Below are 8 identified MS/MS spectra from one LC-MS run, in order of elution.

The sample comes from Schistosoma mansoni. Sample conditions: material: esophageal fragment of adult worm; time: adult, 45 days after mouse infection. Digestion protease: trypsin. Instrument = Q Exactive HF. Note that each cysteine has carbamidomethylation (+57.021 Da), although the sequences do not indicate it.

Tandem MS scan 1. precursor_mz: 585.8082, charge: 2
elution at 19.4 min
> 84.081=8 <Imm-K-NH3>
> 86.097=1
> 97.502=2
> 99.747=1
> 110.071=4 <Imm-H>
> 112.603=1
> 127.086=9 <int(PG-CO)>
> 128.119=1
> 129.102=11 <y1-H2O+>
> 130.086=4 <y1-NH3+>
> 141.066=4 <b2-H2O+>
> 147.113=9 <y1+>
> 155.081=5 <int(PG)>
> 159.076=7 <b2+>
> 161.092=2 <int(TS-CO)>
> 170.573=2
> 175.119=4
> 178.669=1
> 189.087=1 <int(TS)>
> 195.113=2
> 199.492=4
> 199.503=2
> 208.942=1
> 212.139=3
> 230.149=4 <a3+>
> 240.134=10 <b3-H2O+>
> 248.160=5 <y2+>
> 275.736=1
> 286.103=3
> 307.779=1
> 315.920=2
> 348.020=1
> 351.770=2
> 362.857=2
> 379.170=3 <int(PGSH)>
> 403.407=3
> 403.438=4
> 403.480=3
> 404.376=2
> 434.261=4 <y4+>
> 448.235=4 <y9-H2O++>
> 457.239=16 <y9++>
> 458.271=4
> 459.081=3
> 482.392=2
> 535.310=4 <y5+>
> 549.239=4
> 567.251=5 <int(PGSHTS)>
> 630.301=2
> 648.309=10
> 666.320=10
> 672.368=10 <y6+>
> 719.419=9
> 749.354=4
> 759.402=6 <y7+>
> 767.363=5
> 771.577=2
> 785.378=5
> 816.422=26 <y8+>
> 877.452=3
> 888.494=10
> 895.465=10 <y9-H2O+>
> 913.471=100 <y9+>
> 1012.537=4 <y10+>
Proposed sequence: GTVPGSHTSVTK [near certain, 99%]
Elemental formula: C49H83N15O18

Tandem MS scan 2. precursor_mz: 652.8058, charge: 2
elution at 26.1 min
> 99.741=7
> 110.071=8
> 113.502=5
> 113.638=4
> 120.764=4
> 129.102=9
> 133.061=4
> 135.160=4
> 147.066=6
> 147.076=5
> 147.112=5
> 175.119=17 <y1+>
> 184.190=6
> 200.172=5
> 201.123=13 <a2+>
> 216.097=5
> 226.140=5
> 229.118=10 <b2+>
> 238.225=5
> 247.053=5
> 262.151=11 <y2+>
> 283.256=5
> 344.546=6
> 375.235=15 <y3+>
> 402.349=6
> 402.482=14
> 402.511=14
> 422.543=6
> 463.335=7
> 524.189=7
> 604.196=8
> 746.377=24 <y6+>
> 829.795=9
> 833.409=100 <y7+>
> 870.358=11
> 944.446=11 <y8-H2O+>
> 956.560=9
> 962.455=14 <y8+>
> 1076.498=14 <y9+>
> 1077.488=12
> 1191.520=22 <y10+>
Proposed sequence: LDNESENQLSR [near certain, 99%]
Elemental formula: C51H85N17O23
Species: Schistosoma mansoni

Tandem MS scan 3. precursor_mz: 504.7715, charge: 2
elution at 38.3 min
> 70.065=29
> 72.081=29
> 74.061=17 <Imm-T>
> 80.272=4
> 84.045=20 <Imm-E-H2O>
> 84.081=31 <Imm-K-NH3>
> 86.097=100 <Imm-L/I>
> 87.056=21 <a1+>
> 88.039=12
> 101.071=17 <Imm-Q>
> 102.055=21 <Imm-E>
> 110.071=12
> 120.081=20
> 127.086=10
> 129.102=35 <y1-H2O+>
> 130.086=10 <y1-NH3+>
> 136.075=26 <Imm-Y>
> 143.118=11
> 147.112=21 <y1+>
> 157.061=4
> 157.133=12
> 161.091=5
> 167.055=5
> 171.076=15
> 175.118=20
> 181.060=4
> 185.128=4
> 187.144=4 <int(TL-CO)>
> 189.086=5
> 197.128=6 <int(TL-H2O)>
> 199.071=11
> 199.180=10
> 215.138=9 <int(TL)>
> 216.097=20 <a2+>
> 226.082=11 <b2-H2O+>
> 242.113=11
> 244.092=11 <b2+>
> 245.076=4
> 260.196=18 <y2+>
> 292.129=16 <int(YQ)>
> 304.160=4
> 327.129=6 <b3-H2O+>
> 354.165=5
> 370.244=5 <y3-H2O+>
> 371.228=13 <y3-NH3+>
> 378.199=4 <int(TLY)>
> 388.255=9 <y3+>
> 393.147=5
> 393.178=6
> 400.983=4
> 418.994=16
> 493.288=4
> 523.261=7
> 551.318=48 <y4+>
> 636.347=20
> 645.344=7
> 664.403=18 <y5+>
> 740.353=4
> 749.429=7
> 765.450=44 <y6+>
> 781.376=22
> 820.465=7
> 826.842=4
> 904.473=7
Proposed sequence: NETLYQLK [near certain, 99%]
Elemental formula: C45H73N11O15
Species: Schistosoma mansoni

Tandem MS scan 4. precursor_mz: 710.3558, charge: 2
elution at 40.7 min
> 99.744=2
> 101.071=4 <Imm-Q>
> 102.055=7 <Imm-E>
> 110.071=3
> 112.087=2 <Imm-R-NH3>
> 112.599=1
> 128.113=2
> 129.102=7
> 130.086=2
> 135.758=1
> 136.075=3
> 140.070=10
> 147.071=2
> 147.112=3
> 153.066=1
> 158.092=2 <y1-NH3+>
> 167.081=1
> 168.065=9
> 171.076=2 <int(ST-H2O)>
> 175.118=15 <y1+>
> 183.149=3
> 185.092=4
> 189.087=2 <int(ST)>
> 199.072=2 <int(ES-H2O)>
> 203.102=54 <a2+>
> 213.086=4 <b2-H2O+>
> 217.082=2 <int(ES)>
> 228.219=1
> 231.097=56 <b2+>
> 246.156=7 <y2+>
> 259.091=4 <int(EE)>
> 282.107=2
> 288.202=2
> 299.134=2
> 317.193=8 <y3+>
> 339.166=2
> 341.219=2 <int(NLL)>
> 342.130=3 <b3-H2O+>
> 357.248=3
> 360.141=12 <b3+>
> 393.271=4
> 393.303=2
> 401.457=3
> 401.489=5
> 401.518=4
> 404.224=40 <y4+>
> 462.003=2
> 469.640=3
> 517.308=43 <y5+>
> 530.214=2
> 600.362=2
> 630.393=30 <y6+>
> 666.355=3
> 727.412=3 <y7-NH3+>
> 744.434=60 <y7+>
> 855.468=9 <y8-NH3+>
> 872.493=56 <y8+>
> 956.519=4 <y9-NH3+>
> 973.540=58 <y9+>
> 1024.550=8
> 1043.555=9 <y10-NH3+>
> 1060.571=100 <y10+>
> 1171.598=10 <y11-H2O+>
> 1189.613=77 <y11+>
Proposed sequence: TEESTQNLLSAAR [near certain, 99%]
Elemental formula: C57H98N18O24

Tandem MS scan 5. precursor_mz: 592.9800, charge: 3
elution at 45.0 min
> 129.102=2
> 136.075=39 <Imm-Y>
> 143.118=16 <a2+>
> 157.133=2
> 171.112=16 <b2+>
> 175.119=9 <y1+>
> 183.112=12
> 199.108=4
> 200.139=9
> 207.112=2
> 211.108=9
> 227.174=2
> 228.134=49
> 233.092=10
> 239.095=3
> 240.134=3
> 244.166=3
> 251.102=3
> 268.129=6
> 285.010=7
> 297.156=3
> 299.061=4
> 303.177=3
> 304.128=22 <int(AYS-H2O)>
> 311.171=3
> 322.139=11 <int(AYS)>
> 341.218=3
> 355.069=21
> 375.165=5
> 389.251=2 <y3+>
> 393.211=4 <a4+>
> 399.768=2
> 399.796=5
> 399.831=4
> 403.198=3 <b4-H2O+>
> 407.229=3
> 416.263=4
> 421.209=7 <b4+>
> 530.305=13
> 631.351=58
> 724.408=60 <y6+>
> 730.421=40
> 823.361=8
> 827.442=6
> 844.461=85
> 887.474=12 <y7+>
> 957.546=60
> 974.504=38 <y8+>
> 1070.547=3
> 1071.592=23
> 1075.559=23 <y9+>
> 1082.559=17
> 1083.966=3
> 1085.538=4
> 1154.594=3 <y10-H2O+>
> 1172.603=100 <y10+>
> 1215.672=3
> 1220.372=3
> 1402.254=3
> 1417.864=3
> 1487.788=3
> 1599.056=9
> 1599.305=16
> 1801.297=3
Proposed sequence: VAYSAIPTSYPTHTLR [near certain, 99%]
Elemental formula: C81H125N21O24
Species: Schistosoma mansoni
Probably co-isolated: INLNVTNIQR/2 at m/z 592.84, with b2+ 228.13, y2+ 303.18, b3+ 341.22, y3+ 416.26, y4+ 530.31, y5+ 631.35, y6+ 730.42, y7+ 844.46, y8+ 957.55, y9+ 1071.59

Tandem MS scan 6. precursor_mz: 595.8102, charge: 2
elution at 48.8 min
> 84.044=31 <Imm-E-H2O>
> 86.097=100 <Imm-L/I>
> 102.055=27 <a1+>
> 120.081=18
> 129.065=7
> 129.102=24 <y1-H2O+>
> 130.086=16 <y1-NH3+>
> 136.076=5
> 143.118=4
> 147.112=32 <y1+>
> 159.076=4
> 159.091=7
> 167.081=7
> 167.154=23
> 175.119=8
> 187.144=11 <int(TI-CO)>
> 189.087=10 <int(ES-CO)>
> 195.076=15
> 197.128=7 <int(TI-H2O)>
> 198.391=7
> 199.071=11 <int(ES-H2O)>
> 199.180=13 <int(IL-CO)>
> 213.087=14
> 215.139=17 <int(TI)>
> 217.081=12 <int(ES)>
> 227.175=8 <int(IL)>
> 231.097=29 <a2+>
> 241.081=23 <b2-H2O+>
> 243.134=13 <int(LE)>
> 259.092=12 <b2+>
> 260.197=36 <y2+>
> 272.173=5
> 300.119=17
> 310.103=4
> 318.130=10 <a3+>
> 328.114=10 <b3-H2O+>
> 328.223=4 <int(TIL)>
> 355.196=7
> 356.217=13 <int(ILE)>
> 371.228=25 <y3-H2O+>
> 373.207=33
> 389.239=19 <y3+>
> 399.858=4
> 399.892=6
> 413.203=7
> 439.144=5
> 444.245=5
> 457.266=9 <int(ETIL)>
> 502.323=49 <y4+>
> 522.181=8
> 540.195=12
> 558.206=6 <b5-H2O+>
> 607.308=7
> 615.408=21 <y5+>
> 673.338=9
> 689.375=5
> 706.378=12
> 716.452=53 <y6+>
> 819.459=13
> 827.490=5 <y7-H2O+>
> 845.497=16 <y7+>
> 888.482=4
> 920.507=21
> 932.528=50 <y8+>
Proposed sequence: EESETILELK [near certain, 99%]
Elemental formula: C51H87N11O21
Probably co-isolated: TGITLVYAPEK/2 at m/z 596.33, with b2+ 159.08, b4+ 373.21, y4+ 444.25, y5+ 607.31, y6+ 706.38, b8+ 819.46, y8+ 920.51

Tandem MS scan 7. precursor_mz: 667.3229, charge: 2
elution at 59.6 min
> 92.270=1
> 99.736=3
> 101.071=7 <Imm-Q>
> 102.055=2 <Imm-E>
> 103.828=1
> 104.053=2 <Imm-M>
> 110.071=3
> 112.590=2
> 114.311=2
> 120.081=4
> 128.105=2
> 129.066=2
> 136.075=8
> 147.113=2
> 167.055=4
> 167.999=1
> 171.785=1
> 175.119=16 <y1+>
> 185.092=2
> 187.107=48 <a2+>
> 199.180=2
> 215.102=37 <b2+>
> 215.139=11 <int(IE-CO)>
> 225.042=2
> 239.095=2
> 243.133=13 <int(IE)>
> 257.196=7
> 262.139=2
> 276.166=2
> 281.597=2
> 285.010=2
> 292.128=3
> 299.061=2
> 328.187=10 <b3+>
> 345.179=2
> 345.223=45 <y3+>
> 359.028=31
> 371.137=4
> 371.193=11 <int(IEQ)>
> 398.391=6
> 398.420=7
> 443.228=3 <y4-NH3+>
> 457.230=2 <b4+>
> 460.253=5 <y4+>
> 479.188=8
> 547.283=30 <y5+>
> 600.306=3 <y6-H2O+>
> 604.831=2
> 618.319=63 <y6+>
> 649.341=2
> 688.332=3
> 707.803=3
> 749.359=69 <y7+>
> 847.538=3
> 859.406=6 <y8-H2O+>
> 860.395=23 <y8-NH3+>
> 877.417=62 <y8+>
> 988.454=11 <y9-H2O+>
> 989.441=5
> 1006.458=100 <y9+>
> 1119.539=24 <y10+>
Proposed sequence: DVIEQMASDGLR [near certain, 99%]
Elemental formula: C54H92N16O21S
Species: Schistosoma mansoni

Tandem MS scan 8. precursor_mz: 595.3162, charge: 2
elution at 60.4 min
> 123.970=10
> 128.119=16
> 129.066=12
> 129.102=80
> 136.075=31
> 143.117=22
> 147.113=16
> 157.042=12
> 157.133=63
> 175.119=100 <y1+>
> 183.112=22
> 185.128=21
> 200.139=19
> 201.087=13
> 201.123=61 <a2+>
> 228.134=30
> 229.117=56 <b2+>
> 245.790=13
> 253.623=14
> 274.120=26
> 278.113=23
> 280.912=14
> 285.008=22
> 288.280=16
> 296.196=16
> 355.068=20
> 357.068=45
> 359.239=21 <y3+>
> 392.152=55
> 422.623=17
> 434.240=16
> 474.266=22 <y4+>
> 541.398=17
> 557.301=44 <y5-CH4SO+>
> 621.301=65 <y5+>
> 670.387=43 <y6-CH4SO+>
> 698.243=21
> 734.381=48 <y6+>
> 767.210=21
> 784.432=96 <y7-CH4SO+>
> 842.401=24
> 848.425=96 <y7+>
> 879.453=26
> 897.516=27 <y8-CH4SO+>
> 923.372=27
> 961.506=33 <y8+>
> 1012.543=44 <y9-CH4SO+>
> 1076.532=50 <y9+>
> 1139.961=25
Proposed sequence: IDINIM(+15.99)DALR [near certain, 99%]
Elemental formula: C50H88N14O17S
Species: Schistosoma mansoni